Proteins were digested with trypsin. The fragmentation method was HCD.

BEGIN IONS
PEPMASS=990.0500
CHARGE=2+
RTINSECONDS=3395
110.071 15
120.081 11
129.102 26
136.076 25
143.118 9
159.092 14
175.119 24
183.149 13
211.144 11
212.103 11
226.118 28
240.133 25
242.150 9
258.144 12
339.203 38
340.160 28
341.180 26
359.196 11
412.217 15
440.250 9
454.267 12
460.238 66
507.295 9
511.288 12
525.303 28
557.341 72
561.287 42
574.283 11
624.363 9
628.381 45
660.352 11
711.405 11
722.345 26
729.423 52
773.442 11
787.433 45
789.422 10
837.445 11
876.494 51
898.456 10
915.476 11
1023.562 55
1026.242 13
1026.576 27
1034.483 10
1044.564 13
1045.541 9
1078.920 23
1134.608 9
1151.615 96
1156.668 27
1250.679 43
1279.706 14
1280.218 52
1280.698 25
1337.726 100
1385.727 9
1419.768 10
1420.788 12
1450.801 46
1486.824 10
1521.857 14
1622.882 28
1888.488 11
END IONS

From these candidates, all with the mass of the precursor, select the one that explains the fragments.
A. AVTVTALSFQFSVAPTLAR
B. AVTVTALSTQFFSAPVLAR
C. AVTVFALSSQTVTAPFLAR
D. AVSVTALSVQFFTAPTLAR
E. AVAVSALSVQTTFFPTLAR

D, i.e. AVSVTALSVQFFTAPTLAR. Matched fragment ions of the b and y series: 3 for A, 1 for B, 2 for C, 13 for D and 4 for E.

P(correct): 99%
Peak labels: 175.119: y1; 557.341: y5; 628.381: y6; 876.494: y8; 1023.562: y9; 1151.615: y10; 1337.726: y12; 1450.801: y13; 1521.857: y14; 1622.882: y15; 258.144: b3; 729.423: b8; 1250.679: b12; 1134.608: y10-NH3; 660.352: y12-H2O^2; 240.133: b3-H2O; 339.203: b4-H2O; 440.250: b5-H2O; 511.288: b6-H2O; 624.363: b7-H2O; 711.405: b8-H2O; 143.118: a2; 359.196: int SVTA; 120.081: imm(F)